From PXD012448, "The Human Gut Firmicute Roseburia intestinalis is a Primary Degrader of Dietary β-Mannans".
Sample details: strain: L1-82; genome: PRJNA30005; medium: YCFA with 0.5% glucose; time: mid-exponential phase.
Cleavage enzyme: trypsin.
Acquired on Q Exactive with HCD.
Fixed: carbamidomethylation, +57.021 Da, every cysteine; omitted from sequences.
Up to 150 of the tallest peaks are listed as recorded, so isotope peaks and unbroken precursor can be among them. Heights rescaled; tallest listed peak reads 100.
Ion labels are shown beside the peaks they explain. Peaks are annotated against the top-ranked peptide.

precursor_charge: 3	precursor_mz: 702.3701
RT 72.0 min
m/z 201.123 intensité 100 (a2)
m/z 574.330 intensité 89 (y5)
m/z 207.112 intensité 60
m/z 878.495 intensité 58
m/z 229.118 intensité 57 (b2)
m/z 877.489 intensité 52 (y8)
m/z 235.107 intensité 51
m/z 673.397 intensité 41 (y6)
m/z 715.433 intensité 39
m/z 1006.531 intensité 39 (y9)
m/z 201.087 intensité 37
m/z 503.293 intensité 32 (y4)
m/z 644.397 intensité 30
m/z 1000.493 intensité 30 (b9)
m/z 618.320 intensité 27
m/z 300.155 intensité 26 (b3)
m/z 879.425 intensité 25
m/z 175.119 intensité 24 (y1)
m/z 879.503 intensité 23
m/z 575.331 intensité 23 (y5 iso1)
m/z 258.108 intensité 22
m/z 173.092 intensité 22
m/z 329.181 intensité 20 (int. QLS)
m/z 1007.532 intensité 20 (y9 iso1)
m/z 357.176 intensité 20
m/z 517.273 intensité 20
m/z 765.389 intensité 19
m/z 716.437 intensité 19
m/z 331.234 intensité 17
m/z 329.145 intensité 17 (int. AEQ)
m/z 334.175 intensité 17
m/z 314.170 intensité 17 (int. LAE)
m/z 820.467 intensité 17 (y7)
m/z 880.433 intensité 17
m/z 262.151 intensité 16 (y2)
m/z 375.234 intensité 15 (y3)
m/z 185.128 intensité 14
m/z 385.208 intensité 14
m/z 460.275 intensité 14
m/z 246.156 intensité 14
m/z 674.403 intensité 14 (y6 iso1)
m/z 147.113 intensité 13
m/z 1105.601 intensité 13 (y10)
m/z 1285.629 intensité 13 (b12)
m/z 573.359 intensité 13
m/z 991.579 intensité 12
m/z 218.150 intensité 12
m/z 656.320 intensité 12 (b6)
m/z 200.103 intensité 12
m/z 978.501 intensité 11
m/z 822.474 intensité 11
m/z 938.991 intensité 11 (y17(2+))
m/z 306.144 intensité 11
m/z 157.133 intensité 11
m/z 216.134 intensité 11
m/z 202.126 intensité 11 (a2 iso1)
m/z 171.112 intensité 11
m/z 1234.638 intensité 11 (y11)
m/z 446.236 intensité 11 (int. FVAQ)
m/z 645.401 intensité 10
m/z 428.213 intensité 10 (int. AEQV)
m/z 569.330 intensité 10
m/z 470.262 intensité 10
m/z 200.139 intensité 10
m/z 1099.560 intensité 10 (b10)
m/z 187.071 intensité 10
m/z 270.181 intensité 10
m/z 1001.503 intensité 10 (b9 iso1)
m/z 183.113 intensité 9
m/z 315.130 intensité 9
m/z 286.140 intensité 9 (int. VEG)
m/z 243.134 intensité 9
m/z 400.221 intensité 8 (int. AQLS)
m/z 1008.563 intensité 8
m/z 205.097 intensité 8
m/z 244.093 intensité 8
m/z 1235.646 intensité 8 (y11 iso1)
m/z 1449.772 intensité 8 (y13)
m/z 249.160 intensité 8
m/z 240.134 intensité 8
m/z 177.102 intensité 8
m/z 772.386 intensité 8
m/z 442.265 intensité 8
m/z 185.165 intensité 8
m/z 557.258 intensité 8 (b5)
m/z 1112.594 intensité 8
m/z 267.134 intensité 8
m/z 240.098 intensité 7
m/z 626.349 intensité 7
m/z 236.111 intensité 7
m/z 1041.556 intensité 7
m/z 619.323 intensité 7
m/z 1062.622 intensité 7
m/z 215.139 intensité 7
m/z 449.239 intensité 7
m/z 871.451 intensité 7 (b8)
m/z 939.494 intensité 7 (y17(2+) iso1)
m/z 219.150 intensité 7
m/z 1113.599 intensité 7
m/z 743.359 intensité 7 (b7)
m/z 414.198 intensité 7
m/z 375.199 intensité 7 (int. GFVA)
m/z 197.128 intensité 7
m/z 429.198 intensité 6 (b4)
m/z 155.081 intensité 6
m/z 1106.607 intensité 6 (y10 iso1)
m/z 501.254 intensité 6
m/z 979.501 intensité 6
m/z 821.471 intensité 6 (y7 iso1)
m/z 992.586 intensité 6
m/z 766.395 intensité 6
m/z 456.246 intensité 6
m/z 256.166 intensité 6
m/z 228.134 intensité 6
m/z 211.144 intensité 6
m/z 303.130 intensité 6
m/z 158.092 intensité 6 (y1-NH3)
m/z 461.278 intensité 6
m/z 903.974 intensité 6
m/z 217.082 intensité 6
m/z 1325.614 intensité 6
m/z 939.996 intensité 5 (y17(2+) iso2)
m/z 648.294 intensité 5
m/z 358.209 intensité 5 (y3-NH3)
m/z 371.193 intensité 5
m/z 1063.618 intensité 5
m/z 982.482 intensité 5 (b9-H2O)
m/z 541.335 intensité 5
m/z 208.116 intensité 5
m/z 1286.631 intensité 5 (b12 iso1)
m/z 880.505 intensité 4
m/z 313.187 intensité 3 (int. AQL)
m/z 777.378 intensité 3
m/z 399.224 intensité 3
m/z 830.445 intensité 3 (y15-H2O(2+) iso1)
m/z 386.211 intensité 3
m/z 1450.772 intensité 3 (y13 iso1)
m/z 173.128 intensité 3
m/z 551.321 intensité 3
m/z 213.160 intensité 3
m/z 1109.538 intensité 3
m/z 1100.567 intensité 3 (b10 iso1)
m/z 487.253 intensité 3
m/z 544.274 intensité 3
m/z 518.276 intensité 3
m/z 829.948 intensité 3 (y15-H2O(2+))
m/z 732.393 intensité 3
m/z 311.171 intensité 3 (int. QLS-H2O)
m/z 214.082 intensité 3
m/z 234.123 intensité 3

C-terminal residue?
R, that is, arginine.

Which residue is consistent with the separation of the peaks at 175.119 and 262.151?
The peaks are 87.032 apart, matching serine (S) with residue mass 87.032.

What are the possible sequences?
DLAEQVSKEVEGFVAQLSR, secure, 99%
Likely also present: AEGVLVGISSGAALYAAIELAK, 3+, precursor 701.73. Ions: y1 147.113, b2 201.087, y2 218.150, b3 258.108, y3 331.234, b4 357.176, y4 460.275, b5 470.262, b6 569.330, y5 573.359, b7 626.349, y6 644.397, y7 715.433, y8 878.495, y9 991.579, b12 1041.556, y10 1062.622, b13 1112.594